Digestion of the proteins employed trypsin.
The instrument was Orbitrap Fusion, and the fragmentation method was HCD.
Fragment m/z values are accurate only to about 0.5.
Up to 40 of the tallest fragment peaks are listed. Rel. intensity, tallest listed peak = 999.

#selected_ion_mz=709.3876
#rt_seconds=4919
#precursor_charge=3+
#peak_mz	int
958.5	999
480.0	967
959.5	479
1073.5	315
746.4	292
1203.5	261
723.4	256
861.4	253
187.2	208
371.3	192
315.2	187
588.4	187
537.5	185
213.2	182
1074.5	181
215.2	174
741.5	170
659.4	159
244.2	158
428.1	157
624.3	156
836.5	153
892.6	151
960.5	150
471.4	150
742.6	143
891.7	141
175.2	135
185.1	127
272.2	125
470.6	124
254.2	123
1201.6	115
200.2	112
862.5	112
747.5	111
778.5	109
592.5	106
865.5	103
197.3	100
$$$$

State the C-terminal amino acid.
The residue is arginine (R).

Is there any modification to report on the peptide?
No.

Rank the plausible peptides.
  IGTIVGTVLAQDPDSANSLVR [98%]

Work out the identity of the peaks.
175.2 (y1); 244.2 (a3); 254.2 (b3-H2O); 272.2 (b3); 371.3 (b8^2); 480.0 (y9^2); 537.5 (y10^2); 588.4 (y5); 592.5 (y11-H2O^2); 659.4 (y6); 723.4 (b8-H2O); 741.5 (b8); 746.4 (y7); 747.5 (y7+i); 836.5 (b9-H2O); 861.4 (y8); 862.5 (y8+i); 958.5 (y9); 959.5 (y9+i); 1073.5 (y10); 1074.5 (y10+i); 1201.6 (y11)

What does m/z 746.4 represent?
Ion: y7. m/z: 746.4. Corresponds to the last 7 residues (SANSLVR), charge 1+.

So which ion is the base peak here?
m/z 958.5 is assigned as y9, that is, the last 9 residues (PDSANSLVR), charge 1+.

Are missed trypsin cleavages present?
None.

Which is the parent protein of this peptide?
Cadherin 18 (Cdh18, E9Q9Q6), residues 398 to 418.